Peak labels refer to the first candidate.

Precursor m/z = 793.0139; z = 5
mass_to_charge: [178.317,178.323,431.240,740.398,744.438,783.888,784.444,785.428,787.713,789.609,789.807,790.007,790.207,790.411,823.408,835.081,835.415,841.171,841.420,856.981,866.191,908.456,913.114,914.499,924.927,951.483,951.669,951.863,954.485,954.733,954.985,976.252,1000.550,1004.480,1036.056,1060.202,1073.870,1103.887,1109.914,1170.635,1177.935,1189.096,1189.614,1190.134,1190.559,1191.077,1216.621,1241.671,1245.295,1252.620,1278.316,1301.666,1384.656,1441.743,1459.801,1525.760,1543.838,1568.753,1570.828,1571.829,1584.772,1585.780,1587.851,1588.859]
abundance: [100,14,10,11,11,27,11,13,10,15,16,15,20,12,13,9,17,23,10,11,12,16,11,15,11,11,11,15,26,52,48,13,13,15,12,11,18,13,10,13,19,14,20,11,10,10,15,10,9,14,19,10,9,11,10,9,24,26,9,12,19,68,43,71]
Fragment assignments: [(914.499, "y9"), (954.485, "y18++"), (784.444, "z7"), (835.081, "z23+++"), (913.114, "z25+++"), (1177.935, "z33+++"), (431.240, "c3"), (744.438, "c6"), (1000.550, "c9"), (1459.801, "c13"), (856.981, "c15++"), (1036.056, "c18++"), (1060.202, "c29+++"), (789.609, "precursor-NH3^5"), (789.807, "precursor-NH3^5 13C"), (790.007, "precursor-NH3^5 13C2"), (790.207, "precursor-NH3^5 13C3"), (835.415, "z23+++ 13C"), (954.985, "y18++ 13C")]
Interpretation: LWNLVTQGAKPSFRPDKDFVNC(cam)MGALTGGQAVQQVK (0.90)
Modified residues: carbamidomethylation on C22
Calculated monoisotopic mass: 3960.0138 Da
Explained intensity: 25%
Bonds covered: 9 of 35
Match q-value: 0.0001
Neutral mass: 3960.033 Da
Residues whose order the peaks leave open: L1-N3, L4-T6, Q7-A9, K10-P11, S12-F13, R14-P15, D16-D18, F19-T27, Q30-K36

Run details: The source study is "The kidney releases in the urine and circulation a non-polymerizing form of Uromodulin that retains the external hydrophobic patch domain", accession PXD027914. Experimental condition: organism: Homo sapiens; method: Orbitrap Fusion Lumos, trypsin digest, EThcD. The digestion used trypsin. Note that fragmentation was by EThcD.